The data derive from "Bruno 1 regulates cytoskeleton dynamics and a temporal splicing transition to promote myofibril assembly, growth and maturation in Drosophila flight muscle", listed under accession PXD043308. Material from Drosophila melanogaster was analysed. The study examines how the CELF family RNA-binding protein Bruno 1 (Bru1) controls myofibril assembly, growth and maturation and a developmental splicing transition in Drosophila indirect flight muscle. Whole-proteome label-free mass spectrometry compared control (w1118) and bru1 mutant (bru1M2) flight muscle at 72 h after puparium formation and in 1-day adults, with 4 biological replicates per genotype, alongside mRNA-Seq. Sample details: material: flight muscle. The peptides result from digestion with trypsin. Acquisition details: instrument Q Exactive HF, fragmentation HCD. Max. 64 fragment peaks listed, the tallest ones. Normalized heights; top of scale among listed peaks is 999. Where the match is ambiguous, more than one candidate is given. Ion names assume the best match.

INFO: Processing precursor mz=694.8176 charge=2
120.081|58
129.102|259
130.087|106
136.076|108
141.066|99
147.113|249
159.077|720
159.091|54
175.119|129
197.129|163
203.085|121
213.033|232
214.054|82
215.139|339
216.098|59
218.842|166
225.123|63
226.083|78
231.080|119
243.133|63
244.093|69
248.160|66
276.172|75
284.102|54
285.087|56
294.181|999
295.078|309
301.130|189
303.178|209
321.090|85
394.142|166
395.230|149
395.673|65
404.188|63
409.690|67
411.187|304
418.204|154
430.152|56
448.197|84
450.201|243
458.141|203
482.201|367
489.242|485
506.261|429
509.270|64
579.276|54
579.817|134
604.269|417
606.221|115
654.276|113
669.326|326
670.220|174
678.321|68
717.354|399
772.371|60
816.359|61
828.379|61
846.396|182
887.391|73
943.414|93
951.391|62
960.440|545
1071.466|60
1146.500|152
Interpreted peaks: 175.119 is y1; 303.178 is y2; 489.242 is y4; 604.269 is y5; 717.354 is y6; 846.396 is y7; 960.440 is y8; 1146.500 is y9; 243.133 is b2; 828.379 is y7-18; 943.414 is y8-17; 225.123 is b2-18; 411.187 is b3-18; 654.276 is b5-18; 215.139 is a2
Best hit: ELE[Carbamidomethyl]NELDGEQR
Estimated confidence: strong, 90%
Elemental formula: C55H89N17O25
Calculated monoisotopic mass: 1387.6216 Da
Explained intensity: 31%
Bond coverage: 8 of 10
Order not shown by the fragments: E1-L2, G8-E9